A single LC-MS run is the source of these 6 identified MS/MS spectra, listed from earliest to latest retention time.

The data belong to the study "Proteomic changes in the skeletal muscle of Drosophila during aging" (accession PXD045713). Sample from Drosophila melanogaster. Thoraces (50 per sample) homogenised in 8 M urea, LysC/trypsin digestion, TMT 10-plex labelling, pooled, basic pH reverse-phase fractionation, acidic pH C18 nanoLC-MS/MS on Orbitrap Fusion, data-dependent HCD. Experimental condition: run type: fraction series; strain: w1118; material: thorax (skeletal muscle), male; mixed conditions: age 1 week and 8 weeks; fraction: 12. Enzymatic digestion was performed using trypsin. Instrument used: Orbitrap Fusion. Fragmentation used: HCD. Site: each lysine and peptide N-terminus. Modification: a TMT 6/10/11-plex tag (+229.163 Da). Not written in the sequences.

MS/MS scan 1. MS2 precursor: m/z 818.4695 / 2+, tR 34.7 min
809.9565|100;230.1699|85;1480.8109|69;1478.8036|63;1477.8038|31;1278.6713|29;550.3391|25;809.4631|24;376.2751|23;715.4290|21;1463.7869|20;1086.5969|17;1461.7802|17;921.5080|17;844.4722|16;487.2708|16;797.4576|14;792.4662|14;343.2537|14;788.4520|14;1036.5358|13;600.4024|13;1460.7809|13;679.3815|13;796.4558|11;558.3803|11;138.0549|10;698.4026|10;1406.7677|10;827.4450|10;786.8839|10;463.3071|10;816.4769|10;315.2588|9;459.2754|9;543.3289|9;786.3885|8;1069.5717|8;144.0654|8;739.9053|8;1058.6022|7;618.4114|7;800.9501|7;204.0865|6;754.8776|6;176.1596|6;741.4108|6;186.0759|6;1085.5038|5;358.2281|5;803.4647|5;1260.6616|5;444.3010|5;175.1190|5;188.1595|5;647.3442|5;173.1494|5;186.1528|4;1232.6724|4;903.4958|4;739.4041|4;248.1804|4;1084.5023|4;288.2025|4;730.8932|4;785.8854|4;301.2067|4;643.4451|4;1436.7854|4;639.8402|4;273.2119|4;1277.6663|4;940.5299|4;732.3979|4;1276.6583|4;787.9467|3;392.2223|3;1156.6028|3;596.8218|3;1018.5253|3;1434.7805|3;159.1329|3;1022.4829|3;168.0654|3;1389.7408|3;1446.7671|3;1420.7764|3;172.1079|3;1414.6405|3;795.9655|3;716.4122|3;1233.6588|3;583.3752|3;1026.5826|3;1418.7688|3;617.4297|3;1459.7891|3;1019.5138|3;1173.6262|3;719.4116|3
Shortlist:
1. ITRDEIESSK, almost certain, 99%
Explained intensity: 48%
Bond coverage: 9 of 9
Fragment matches: {"cleaved tag": 230.1699, "a1": 315.2588, "b1": 343.2537, "y1": 376.2751, "b2": 444.3010, "y2": 463.3071, "y3": 550.3391, "b3-NH3": 583.3752, "y8(2+)": 596.8218, "b3": 600.4024, "y9(2+)": 647.3442, "y4": 679.3815, "b4-NH3": 698.4026, "b4": 715.4290, "y5": 792.4662, "precursor-H2O(2+)": 809.4631, "precursor-NH3(2+)": 809.9565, "a5": 816.4769, "b5-NH3": 827.4450, "b5": 844.4722, "y6-H2O": 903.4958, "y6": 921.5080, "b6-NH3": 940.5299, "y7-H2O": 1018.5253, "y7-NH3": 1019.5138, "y7": 1036.5358, "a7": 1058.6022, "b7-NH3": 1069.5717, "b7": 1086.5969, "b8-NH3": 1156.6028, "b8": 1173.6262, "a9": 1232.6724, "b9": 1260.6616, "y9-NH3": 1276.6583, "y9-NH3 13C": 1277.6663}

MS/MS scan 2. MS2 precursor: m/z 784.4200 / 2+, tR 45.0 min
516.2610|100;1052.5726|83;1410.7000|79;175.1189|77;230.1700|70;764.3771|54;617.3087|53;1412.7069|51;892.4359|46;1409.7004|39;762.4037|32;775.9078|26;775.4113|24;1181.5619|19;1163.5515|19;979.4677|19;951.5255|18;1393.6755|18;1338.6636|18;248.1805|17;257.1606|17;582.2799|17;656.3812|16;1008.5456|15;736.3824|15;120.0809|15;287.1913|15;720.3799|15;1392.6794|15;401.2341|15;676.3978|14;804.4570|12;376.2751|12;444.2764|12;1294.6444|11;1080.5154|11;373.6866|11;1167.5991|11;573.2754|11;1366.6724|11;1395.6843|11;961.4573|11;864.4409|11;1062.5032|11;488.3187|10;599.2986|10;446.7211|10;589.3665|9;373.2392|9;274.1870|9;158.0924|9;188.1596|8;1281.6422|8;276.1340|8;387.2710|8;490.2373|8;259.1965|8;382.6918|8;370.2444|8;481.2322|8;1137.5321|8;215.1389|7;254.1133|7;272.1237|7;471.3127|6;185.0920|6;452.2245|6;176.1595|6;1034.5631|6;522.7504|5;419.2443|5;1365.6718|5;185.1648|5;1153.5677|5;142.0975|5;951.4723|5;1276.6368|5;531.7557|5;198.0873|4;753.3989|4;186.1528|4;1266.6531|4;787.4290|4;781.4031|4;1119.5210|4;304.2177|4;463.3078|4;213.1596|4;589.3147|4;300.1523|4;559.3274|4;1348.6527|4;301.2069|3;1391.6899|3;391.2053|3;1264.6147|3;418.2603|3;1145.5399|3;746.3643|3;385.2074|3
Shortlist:
1. GNDTFQSTTLVR, almost certain, 99%
Explained intensity: 62%
Bond coverage: 11 of 11
Fragment matches: {"F immonium": 120.0809, "y1-NH3": 158.0924, "y1": 175.1189, "int. LV-CO": 185.1648, "int. LV": 213.1596, "int. TL": 215.1389, "cleaved tag": 230.1700, "y2-NH3": 257.1606, "a1": 259.1965, "y2": 274.1870, "int. FQ": 276.1340, "b1": 287.1913, "y3-NH3": 370.2444, "a2": 373.2392, "y3": 387.2710, "b2": 401.2341, "y4": 488.3187, "b3": 516.2610, "a4": 589.3147, "y5": 589.3665, "b4-H2O": 599.2986, "b4": 617.3087, "y6": 676.3978, "a5": 736.3824, "b5-H2O": 746.3643, "b5": 764.3771, "precursor-H2O(2+)": 775.4113, "precursor-NH3(2+)": 775.9078, "y7-NH3": 787.4290, "y7": 804.4570, "a6": 864.4409, "b6": 892.4359, "a7": 951.4723, "y8": 951.5255, "b7-H2O": 961.4573, "b7": 979.4677, "y9-H2O": 1034.5631, "y9": 1052.5726, "b8-H2O": 1062.5032, "b8": 1080.5154, "a9": 1153.5677, "b9-H2O": 1163.5515, "y10": 1167.5991, "b9": 1181.5619, "y11-NH3": 1264.6147, "a10": 1266.6531, "b10-H2O": 1276.6368, "y11": 1281.6422, "b10": 1294.6444}

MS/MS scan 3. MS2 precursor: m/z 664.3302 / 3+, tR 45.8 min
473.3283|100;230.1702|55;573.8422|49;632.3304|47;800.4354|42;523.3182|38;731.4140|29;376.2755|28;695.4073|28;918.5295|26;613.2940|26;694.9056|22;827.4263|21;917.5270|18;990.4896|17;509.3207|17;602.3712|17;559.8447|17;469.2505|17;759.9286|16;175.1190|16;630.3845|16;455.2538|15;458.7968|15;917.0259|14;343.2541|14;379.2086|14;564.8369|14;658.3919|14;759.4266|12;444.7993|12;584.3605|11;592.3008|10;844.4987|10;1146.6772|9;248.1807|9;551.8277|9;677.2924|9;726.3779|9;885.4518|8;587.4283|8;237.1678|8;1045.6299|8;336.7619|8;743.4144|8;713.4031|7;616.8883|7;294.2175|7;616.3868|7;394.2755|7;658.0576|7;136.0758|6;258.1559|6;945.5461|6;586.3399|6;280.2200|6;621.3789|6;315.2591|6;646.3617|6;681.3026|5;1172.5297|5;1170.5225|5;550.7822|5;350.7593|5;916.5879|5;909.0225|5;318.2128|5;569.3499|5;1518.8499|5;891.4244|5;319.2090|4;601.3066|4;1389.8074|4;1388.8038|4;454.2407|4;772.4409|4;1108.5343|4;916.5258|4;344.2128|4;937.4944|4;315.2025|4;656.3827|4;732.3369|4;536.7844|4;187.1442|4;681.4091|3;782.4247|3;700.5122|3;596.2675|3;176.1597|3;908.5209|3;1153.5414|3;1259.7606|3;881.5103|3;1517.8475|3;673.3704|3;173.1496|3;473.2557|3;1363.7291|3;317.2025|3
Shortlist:
1. LPESSGHYTLPEEM[+15.9949]R, highly likely, 90%
Explained intensity: 25%
Bond coverage: 10 of 14
Fragment matches: {"Y immonium": 136.0758, "y1": 175.1190, "cleaved tag": 230.1702, "y2-CH4SO": 258.1559, "a1": 315.2591, "b1": 343.2541, "b7(2+)": 469.2505, "b8(2+)": 550.7822, "b3": 569.3499, "b9-H2O(2+)": 592.3008, "b9(2+)": 601.3066, "y5-CH4SO": 613.2940, "b4": 656.3827, "y5": 677.2924, "y6-CH4SO": 726.3779, "b5": 743.4144, "a6": 772.4409, "b6-H2O": 782.4247, "b6": 800.4354, "y7-CH4SO": 827.4263, "y7": 891.4244, "b7": 937.4944, "y8-CH4SO": 990.4896}

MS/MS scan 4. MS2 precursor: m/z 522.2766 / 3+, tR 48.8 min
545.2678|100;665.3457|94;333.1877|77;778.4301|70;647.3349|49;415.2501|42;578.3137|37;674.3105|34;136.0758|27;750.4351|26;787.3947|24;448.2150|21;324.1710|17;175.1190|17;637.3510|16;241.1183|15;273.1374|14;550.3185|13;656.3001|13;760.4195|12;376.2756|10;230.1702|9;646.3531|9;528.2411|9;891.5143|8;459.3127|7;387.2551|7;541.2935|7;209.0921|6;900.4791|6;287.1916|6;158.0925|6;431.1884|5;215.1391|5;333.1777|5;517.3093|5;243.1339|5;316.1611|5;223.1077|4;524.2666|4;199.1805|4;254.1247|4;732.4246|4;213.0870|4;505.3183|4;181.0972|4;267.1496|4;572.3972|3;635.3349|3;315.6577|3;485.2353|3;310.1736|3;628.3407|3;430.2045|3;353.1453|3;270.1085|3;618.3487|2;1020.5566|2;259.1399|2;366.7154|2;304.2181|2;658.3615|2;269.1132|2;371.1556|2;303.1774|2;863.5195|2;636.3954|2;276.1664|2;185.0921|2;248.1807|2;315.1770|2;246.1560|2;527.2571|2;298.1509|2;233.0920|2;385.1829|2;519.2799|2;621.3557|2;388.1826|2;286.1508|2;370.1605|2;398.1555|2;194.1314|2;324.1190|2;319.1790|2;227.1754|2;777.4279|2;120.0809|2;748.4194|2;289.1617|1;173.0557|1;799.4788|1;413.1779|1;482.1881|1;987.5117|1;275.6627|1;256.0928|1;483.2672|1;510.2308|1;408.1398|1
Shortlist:
1. GQYSLIEPDGTR, almost certain, 99%
Explained intensity: 81%
Bond coverage: 11 of 11
Fragment matches: {"Y immonium": 136.0758, "y1-NH3": 158.0925, "int. DG": 173.0557, "y1": 175.1190, "int. PD-CO": 185.0921, "int. LI-CO": 199.1805, "int. PD": 213.0870, "int. IE-CO": 215.1391, "int. LI": 227.1754, "cleaved tag": 230.1702, "int. IE": 243.1339, "y2-NH3": 259.1399, "int. PDG": 270.1085, "y5(2+)": 273.1374, "y2": 276.1664, "b1": 287.1916, "y3-H2O": 315.1770, "y3-NH3": 316.1611, "y3": 333.1877, "int. PDGT": 371.1556, "a2": 387.2551, "b2": 415.2501, "y4-H2O": 430.2045, "y4-NH3": 431.1884, "y4": 448.2150, "y5-H2O": 527.2571, "y5-NH3": 528.2411, "y5": 545.2678, "a3": 550.3185, "b3": 578.3137, "a4": 637.3510, "b4-H2O": 647.3349, "y6-H2O": 656.3001, "b4": 665.3457, "y6": 674.3105, "a5": 750.4351, "b5-H2O": 760.4195, "b5": 778.4301, "y7": 787.3947, "a6": 863.5195, "b6": 891.5143, "y8": 900.4791, "y9": 987.5117, "b7": 1020.5566}

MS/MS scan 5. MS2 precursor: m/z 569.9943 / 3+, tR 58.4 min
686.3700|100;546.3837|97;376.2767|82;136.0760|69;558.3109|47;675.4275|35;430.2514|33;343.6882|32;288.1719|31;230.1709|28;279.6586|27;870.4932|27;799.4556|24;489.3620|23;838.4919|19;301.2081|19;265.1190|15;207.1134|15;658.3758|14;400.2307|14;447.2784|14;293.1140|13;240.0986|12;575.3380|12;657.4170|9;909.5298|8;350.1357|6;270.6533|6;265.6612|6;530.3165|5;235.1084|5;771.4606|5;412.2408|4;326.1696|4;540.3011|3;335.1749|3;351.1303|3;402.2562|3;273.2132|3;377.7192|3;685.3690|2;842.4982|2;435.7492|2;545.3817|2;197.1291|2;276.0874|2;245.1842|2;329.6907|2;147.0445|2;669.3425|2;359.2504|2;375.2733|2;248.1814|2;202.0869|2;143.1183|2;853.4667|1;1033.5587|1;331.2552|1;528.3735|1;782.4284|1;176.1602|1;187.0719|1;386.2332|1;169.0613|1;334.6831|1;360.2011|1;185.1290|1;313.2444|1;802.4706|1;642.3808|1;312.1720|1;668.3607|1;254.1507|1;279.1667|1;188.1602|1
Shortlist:
1. AEQQLAYEGLK, almost certain, 99%
Explained intensity: 79%
Bond coverage: 10 of 10
Fragment matches: {"Y immonium": 136.0760, "int. EG-H2O": 169.0613, "int. LA": 185.1290, "int. EG": 187.0719, "int. AY-CO": 207.1134, "cleaved tag": 230.1709, "int. AY": 235.1084, "y2(2+)": 245.1842, "int. YE-CO": 265.1190, "a1": 273.2132, "int. YE": 293.1140, "b1": 301.2081, "int. YEG": 350.1357, "y1-NH3": 359.2504, "y1": 376.2767, "a2": 402.2562, "b2-H2O": 412.2408, "b2": 430.2514, "y2": 489.3620, "y3-H2O": 528.3735, "a3": 530.3165, "b3-H2O": 540.3011, "y3": 546.3837, "b3": 558.3109, "y4-H2O": 657.4170, "a4": 658.3758, "b4-H2O": 668.3607, "b4-NH3": 669.3425, "y4": 675.4275, "b4": 686.3700, "a5": 771.4606, "b5-NH3": 782.4284, "b5": 799.4556, "y5": 838.4919, "a6": 842.4982, "b6-NH3": 853.4667, "b6": 870.4932, "y6": 909.5298, "b7": 1033.5587}

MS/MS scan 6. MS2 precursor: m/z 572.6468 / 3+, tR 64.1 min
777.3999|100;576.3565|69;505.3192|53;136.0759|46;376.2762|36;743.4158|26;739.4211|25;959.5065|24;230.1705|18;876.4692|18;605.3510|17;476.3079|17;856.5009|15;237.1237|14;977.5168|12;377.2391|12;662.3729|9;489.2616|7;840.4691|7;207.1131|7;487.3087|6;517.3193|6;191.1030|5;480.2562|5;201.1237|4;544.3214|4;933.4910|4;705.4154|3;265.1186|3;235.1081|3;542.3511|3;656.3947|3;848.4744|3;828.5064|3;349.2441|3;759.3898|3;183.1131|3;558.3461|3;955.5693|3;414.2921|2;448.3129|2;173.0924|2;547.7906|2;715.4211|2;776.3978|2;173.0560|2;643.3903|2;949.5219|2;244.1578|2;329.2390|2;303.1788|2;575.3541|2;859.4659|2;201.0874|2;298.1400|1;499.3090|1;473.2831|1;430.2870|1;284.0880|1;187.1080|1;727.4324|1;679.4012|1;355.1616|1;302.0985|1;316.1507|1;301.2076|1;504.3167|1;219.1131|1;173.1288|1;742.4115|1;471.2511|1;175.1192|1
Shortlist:
1. FVEGDVTYAEK, almost certain, 99%
Explained intensity: 82%
Bond coverage: 10 of 10
Fragment matches: {"Y immonium": 136.0759, "int. GD": 173.0560, "int. AE-CO": 173.0924, "int. VT-CO": 173.1288, "int. VT-H2O": 183.1131, "int. AE": 201.0874, "int. VT": 201.1237, "int. YA-CO": 207.1131, "cleaved tag": 230.1705, "int. YA": 235.1081, "int. TY-CO": 237.1237, "y2-H2O(2+)": 244.1578, "int. TY": 265.1186, "int. EGD-H2O": 284.0880, "int. DVT-H2O": 298.1400, "int. EGD": 302.0985, "int. DVT": 316.1507, "a1": 349.2441, "y1": 376.2762, "b1": 377.2391, "a2": 448.3129, "b2": 476.3079, "y2-H2O": 487.3087, "y2": 505.3192, "y3-H2O": 558.3461, "y3": 576.3565, "b3": 605.3510, "b4": 662.3729, "y4": 739.4211, "b5-H2O": 759.3898, "b5": 777.3999, "y5": 840.4691, "a6": 848.4744, "b6": 876.4692, "a7": 949.5219, "b7-H2O": 959.5065, "b7": 977.5168}